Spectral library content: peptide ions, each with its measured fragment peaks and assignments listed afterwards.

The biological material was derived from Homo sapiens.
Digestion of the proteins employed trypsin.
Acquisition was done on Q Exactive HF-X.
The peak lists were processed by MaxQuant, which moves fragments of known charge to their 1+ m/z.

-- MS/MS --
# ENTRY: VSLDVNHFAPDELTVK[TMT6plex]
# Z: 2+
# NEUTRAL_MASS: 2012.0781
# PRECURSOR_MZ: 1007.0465
         m/z       height   assignment
     110.071           27        Imm-H
     136.076            4
     138.055            8
     159.113            4           a2
     164.118            4
     171.076            4
     187.108           15           b2
     201.123            4       int SL
     204.087            5
     224.114            7    int NH-CO
     230.170           49   intact tag
     235.082            7
     248.181           13
     252.109           24       int NH
     257.140           11    int HF-CO
     282.181            8       b3-H2O
     285.135           16       int HF
     316.150           19      int SLD
     338.161           13
     342.129           11      int PDE
     351.177            9      int VNH
     356.171            7      int HFA
     376.275           72           y1
     384.167            4
     397.208            6       b4-H2O
     399.177           15      int NHF
     415.218           32           b4
     455.213            7     int PDEL
     466.205            5     int DVNH
     470.214            7     int NHFA
     475.344           30           y2
     486.292            5           a5
     507.256            4
     514.286            5           b5
     529.262            6
     538.251            7
     576.392           37           y3
     628.330            6           b6
     666.320            7
     689.476           17           y4
     720.368            6
     721.402            5
     737.394           25           a7
     748.362            4       b7-NH3
     765.389           26           b7
     800.508            6       y5-H2O
     813.389            5
     818.519           24           y5
     867.438            9
     873.478            4
     884.467           13           a8
     895.432            5       b8-NH3
     912.458           19           b8
     933.545            8           y6
     966.469            4       b9-NH3
     983.495           13           b9
    1012.588            6       y7-H2O
    1030.599          100           y7
    1101.636           59           y8
    1248.704           31           y9
    1250.678            4
    1385.762           14          y10
    1499.807            6          y11
    2013.094            8    precursor
How sure: very high

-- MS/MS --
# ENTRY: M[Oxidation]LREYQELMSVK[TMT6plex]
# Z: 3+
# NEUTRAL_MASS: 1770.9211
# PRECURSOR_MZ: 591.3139
         m/z       height   assignment
     101.071            3        Imm-Q
     102.055            4        Imm-E
     104.053            5        Imm-M
     110.071            8
     120.081            2
     136.076            7        Imm-Y
     159.092            5
     159.113            2
     169.134            2
     175.119            5
     176.160            3
     188.160            4
     230.170           44   intact tag
     248.181           12
     273.213            5
     301.207            7
     376.276           36           y1
     402.255            3
     430.250            7
     463.308            4
     475.344           10           y2
     490.319            5
     542.350            2
     562.377           20           y3
     576.391            3
     577.319            2
     578.322            3
     603.402            2
     662.364            2
     681.339            3           a5
     689.476            2
     691.407            3
     693.417            9           y4
     709.334            5           b5
     726.360            4
     737.406            3
     751.475            3
     773.395            4     b6-CH4SO
     837.393            7           b6
     874.445            5
     885.598            4
     888.555            4
     902.438            8     b7-CH4SO
     938.442            3           a7
     951.557            3
     966.436           13           b7
    1005.567            4
    1022.590           32
    1025.416            3
    1056.682            4
    1084.677            4
    1163.694            2
    1180.718          100
    1181.534            6
    1197.761            5
    1310.847            2
    1328.924            2
    1458.890            2
    1465.984            3
    1543.985            3
    1595.026            5
    1616.020           26
    1773.146           31
    1845.097            3
How sure: very high